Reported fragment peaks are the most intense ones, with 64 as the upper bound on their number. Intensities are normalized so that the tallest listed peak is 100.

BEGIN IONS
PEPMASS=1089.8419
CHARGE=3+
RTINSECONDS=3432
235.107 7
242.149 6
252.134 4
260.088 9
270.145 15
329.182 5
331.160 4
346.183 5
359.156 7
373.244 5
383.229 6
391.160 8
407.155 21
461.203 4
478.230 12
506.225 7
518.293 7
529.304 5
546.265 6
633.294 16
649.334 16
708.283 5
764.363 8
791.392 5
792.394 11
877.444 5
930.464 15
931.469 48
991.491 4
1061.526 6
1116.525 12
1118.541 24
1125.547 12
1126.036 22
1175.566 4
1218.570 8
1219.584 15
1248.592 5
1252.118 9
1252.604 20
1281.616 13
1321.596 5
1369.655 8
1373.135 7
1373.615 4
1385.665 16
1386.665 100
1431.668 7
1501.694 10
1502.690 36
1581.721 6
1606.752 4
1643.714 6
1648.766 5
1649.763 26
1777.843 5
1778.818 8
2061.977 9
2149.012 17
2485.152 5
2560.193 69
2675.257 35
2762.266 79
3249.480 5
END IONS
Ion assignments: 235.107 -> b2, 260.088 -> int. SGD, 359.156 -> int. SGDV, 407.155 -> b4, 478.230 -> a5, 506.225 -> b5, 518.293 -> y5, 649.334 -> y6, 708.283 -> b7, 764.363 -> y7, 877.444 -> y8, 991.491 -> y9, 1116.525 -> y22-H2O²⁺, 1125.547 -> y22²⁺, 1252.118 -> y25²⁺, 1252.604 -> b26²⁺, 1321.596 -> y13, 1373.135 -> y28-NH3²⁺, 1606.752 -> y16, 2061.977 -> y20, 2149.012 -> y21, 2485.152 -> y25-H2O, 2560.193 -> y26, 2675.257 -> y27, 2762.266 -> y28
Rank 1: FSGDVSN[+0.9840]GPGVTSGLREPTSSDGANIDMSNIGK, probability 0.90
Theoretical neutral mass: 3266.4997 Da
Share of listed intensity explained: 43%
Cleavages seen: 16 of 32
Protein's organism: Sordaria macrospora

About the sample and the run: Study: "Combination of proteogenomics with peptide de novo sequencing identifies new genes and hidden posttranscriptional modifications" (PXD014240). The biological material was derived from Sordaria macrospora. Recorded for this sample: strain: R19027 (wild type); genotype: wild type; genome: PRJNA391581; material: mycelium; time: 7 days; medium: BMM liquid medium; method: trypsin digestion, pH 8. Digestion was done with trypsin.